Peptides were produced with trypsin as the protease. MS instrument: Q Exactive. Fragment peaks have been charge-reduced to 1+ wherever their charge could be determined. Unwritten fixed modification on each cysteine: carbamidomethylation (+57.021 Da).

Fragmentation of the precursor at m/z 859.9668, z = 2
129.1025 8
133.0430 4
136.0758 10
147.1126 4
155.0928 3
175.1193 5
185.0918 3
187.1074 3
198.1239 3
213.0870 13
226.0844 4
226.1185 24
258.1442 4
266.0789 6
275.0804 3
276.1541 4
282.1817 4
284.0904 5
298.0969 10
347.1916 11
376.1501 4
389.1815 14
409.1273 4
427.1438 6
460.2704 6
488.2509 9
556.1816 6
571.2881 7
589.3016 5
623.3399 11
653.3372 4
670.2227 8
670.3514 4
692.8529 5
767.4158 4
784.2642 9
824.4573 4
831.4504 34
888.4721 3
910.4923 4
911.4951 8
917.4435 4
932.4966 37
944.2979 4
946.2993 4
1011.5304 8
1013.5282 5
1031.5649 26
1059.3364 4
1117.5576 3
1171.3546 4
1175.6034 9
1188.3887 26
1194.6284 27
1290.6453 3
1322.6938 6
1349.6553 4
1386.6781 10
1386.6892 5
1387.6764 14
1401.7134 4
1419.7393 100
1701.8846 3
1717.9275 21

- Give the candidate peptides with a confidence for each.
  VSLPQYVTPACSIKR (99%)

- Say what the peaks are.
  {"Imm-C(cam)": 133.0430, "Imm-Y": 136.0758, "y1": 175.1193, "b2": 187.1074, "int(PQ-CO)": 198.1239, "int(PQ)": 226.1185, "b3-H2O": 282.1817, "int(PQY)": 389.1815, "int(PQYV)": 488.2509, "y10-NH3 2+": 589.3016, "y11-NH3 2+": 653.3372, "b6-H2O": 670.3514, "y7": 831.4504, "y8": 932.4966, "y9": 1031.5649, "y10": 1194.6284, "y11": 1322.6938, "y12": 1419.7393}